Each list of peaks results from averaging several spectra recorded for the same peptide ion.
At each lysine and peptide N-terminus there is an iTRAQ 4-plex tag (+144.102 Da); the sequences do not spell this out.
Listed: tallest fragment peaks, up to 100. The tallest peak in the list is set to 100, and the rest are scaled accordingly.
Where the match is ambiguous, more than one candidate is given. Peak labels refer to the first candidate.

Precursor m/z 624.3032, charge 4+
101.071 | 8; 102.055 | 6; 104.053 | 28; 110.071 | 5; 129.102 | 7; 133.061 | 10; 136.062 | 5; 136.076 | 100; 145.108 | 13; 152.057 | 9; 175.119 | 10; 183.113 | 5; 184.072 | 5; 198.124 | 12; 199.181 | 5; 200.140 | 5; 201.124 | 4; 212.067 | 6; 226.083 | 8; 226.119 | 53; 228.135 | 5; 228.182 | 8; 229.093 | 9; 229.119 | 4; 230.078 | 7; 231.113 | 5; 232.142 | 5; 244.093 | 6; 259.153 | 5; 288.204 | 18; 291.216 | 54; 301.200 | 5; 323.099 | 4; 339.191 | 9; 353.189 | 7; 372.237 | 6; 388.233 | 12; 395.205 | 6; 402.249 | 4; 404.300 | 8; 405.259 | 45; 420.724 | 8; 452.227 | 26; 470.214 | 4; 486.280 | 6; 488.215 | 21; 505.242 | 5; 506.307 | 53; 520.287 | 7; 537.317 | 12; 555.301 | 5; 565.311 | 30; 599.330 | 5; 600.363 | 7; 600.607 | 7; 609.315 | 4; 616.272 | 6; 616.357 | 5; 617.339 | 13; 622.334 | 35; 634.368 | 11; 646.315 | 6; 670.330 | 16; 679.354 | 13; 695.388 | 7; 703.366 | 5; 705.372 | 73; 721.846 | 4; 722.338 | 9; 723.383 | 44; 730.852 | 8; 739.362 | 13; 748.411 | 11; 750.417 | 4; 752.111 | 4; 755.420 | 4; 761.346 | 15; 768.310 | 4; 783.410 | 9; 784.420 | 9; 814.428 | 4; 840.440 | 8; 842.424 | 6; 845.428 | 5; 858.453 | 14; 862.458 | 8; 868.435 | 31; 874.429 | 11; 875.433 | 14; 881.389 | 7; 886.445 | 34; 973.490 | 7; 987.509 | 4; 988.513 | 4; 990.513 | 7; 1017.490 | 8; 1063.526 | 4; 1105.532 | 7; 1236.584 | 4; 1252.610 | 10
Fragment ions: 291.216 is y1 | 405.259 is y2 | 506.307 is y3 | 634.368 is y4 | 748.411 is y5 | 862.458 is y6 | 990.513 is y7 | 1105.532 is y8 | 1252.610 is y9 | 739.362 is y11 2+ | 232.142 is b1 | 395.205 is b2 | 452.227 is b3 | 565.311 is b4 | 622.334 is b5 | 723.383 is b6 | 886.445 is b7 | 1017.490 is b8 | 388.233 is y2-NH3 | 616.357 is y4-H2O | 617.339 is y4-NH3 | 845.428 is y6-NH3 | 973.490 is y7-NH3 | 730.852 is y11-NH3 2+ | 705.372 is b6-H2O | 868.435 is b7-H2O | 537.317 is a4 | 695.388 is a6 | 858.453 is a7 | 198.124 is internal PQ-CO | 226.119 is internal PQ | 228.135 is internal GLG | 229.093 is internal NN | 244.093 is internal DQ | 488.215 is internal PQFD | 616.272 is internal PQFDQ | 101.071 is Q immonium | 104.053 is M immonium | 136.076 is Y immonium | 145.108 is tag ion
Proposed sequence: SYGLGTYMPQFDQNNQTNK (very high)
Modified residues: only the fixed ones
Molecular formula: C103[13C]6H164N28[15N]2O35S
Matched intensity: 68%
Backbone bonds with an ion: 17 of 18

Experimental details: Organism: Plasmodium falciparum. Fragmented using HCD.